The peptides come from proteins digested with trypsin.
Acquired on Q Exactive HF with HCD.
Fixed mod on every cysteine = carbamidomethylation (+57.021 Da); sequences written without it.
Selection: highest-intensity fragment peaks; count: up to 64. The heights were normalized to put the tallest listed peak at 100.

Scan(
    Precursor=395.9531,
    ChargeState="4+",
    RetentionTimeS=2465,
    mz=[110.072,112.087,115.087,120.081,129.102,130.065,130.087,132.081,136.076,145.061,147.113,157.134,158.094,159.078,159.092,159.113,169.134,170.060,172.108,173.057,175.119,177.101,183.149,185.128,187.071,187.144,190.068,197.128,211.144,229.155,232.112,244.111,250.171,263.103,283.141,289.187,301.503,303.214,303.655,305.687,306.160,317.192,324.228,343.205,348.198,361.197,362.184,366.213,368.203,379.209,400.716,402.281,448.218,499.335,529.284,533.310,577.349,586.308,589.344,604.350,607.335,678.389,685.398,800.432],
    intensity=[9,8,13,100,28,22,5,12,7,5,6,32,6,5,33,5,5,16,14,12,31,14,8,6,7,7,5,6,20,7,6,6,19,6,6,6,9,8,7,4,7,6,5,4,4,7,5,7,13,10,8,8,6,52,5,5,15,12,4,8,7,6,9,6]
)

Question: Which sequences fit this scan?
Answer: DGKFWFDGEPVKR
Conf.: 0.99

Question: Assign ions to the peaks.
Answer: 112.087 imm. R-NH3, 120.081 imm. F, 145.061 a2, 158.094 y1-NH3, 159.078 internal GE-CO, 159.092 imm. W, 169.134 internal PV-CO, 173.057 b2, 175.119 y1, 187.071 internal GE, 197.128 internal PV, 250.171 y4²⁺, 263.103 internal FD, 283.141 b3-H2O, 303.214 y2, 305.687 y5-H2O²⁺, 343.205 y6²⁺, 400.716 y7²⁺, 402.281 y3, 448.218 b4, 499.335 y4, 685.398 y6, 800.432 y7